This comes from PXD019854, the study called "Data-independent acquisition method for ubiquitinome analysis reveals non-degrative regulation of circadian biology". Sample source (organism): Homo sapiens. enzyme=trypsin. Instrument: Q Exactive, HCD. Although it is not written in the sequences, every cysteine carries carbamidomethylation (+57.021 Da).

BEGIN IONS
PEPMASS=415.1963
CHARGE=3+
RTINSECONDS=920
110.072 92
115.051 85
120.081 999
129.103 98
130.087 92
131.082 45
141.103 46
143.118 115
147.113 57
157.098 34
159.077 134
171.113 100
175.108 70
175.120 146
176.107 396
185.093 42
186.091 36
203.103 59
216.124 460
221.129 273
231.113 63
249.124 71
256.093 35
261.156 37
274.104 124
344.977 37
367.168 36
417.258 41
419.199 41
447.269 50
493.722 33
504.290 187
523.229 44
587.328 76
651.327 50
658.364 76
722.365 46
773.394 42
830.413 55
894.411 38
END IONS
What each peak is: 175.12 (y1+ +R) | 417.26 (y2+ +K[GG]) | 504.29 (y3+ +S) | 651.33 (y4+ +M[Oxidation]) | 722.37 (y5+ +A) | 419.20 (y6++ +D) | 894.41 (y7+ +G) | 249.12 (b2+ +FT) | 587.33 (y4-CH4SO+) | 658.36 (y5-CH4SO+) | 773.39 (y6-CH4SO+) | 830.41 (y7-CH4SO+) | 231.11 (b2-H2O+) | 221.13 (a2+) | 131.08 (int TG-CO) | 159.08 (int TG) | 175.11 (int TT-CO) | 185.09 (int TT-H2O) | 203.10 (int TT) | 256.09 (int TGD-H2O) | 274.10 (int TGD) | 120.08 (immonium F)
Candidate sequences:
1. FTTGDAM[Oxidation]SK[GG]R	99%
Modifications: oxidation on M7 and a diglycine remnant of ubiquitin on K9
Formula: C50H82N16O19S
Theoretical neutral mass: 1242.5663 Da
Matched intensity: 59%
Source protein: Coactosin-like protein (COTL1, Q14019)
Taxon: Homo sapiens
Residues whose order the peaks leave open: F1-T2